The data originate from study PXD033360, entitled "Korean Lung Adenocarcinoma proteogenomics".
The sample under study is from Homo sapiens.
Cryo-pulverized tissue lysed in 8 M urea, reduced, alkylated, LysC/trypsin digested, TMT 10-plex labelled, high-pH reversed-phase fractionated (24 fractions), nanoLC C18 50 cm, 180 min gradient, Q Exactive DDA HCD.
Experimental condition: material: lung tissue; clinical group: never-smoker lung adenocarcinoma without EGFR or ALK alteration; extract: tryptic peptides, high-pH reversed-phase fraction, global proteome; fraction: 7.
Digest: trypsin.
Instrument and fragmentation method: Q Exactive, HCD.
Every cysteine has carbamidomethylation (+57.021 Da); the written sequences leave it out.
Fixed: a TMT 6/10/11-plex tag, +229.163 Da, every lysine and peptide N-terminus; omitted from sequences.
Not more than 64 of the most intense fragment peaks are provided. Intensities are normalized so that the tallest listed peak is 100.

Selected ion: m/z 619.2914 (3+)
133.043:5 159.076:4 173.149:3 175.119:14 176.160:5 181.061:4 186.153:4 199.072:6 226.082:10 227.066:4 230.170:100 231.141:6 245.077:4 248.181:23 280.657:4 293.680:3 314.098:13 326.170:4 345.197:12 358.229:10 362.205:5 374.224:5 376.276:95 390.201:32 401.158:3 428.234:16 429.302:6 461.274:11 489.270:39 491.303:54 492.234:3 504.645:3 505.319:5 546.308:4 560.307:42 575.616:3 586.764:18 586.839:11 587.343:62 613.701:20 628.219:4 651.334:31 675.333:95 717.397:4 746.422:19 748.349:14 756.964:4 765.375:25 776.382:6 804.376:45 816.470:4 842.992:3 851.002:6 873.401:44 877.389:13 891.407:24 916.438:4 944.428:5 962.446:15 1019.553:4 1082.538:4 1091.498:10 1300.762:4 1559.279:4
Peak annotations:
- y1, 376.276
- y2, 491.303
- y3, 651.334
- y3(2+), 326.170
- y4, 765.375
- b1, 390.201
- b2, 489.270
- b3, 560.307
- b4, 675.333
- b5, 804.376
- b6, 891.407
- b7, 962.446
- y4-NH3, 748.349
- y5-NH3, 877.389
- b6-H2O, 873.401
- b7-H2O, 944.428
- a1, 362.205
- a2, 461.274
- a5, 776.382
- int. SA, 159.076
- int. DE-H2O, 227.066
- int. DE, 245.077
- imm. C(cam), 133.043
- intact tag, 230.170
Plausible peptides:
#1 CVADESAENCDK | 99%
Mods: only the fixed ones; Molecular formula: C68[13C]8H124N18[15N]2O29S2; Calculated mass: 1854.8494 Da; Explained intensity: 67%; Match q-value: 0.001; Protein match: Albumin (ALB, P02768); Location: 77-88; Organism: Homo sapiens